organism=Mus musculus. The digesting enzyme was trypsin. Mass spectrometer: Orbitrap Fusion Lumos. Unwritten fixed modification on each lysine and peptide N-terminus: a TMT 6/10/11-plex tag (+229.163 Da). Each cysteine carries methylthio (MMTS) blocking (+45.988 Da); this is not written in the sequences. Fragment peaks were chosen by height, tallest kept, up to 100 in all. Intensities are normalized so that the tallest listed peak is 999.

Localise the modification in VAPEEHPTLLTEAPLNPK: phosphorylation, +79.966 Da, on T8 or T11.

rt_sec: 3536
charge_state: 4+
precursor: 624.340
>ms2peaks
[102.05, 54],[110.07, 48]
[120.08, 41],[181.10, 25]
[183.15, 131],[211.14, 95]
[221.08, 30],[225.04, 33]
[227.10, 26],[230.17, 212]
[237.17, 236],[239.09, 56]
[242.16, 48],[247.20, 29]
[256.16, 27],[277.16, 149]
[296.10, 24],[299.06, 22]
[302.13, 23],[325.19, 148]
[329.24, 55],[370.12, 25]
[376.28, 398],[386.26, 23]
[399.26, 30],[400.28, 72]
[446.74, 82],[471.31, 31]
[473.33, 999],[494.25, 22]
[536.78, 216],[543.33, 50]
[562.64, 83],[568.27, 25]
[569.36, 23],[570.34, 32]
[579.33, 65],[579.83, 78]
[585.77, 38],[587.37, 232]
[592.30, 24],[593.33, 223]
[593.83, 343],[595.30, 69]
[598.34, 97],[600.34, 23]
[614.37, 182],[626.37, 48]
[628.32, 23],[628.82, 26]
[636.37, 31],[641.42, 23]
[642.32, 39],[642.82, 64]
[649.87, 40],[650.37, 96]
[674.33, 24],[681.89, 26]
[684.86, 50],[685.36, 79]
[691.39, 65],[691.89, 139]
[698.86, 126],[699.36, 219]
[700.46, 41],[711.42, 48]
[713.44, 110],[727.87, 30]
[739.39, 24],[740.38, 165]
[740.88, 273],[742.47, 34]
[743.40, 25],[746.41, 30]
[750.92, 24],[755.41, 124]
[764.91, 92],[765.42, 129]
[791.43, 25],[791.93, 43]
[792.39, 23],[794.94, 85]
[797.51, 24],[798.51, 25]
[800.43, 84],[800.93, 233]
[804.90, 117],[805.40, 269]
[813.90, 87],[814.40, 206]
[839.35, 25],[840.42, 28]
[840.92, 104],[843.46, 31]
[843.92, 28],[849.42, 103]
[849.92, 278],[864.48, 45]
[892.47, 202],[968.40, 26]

Putting the modification on T8 matches b8²⁺ at 585.77, b9²⁺ at 642.32 and b10²⁺ at 698.86; putting it on T11 does not. The answer is T8, corresponding to VAPEEHPT[+79.9663]LLTEAPLNPK.

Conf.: 0.99
Annotated peaks:
m/z 376.28: y1
m/z 473.33: y2
m/z 237.17: y2²⁺
m/z 587.37: y3
m/z 700.46: y4
m/z 797.51: y5
m/z 399.26: y5²⁺
m/z 329.24: b1
m/z 400.28: b2
m/z 626.37: b4
m/z 755.41: b5
m/z 892.47: b6
m/z 446.74: b6²⁺
m/z 585.77: b8²⁺
m/z 642.32: b9²⁺
m/z 698.86: b10²⁺
m/z 813.90: b12²⁺
m/z 849.42: b13²⁺
m/z 569.36: y3-H2O
m/z 570.34: y3-NH3
m/z 536.78: b8-H3PO4²⁺
m/z 593.33: b9-H3PO4²⁺
m/z 649.87: b10-H3PO4²⁺
m/z 740.38: b11-H2O²⁺
m/z 764.91: b12-H3PO4²⁺
m/z 804.90: b12-H2O²⁺
m/z 800.43: b13-H3PO4²⁺
m/z 840.42: b13-H2O²⁺
m/z 864.48: a6
m/z 183.15: int. PL-CO
m/z 211.14: int. PL
m/z 227.10: int. PE
m/z 302.13: int. TEA
m/z 325.19: int. PLN
m/z 102.05: immonium E
m/z 110.07: immonium H
m/z 230.17: intact tag
m/z 740.88: b11-H2O²⁺ M+1
m/z 765.42: b12-H3PO4²⁺ M+1
m/z 798.51: y5 M+1